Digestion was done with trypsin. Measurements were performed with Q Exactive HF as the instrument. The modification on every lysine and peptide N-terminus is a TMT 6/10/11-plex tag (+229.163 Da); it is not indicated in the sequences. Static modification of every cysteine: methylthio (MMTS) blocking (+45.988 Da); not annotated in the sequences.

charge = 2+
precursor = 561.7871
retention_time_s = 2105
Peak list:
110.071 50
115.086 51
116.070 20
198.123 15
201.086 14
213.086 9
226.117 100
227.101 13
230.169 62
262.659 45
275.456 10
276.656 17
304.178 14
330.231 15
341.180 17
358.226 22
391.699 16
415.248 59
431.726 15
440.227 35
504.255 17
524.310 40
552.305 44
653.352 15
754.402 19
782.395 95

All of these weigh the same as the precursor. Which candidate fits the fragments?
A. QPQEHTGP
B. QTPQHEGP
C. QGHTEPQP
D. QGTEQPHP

Choice C (QGHTEPQP). Matched b and y ions: 3 for A, 3 for B, 10 for C and 4 for D.

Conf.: confident, 99%
Peak assignments: 110.07 immonium H; 116.07 y1; 226.12 y2-H2O; 227.10 y2-NH3; 230.17 intact tag; 330.23 a1; 341.18 y3; 358.23 b1; 391.70 b5^2; 415.25 b2; 440.23 b6^2; 504.26 b7^2; 524.31 a3; 552.31 b3; 653.35 b4; 754.40 a5; 782.40 b5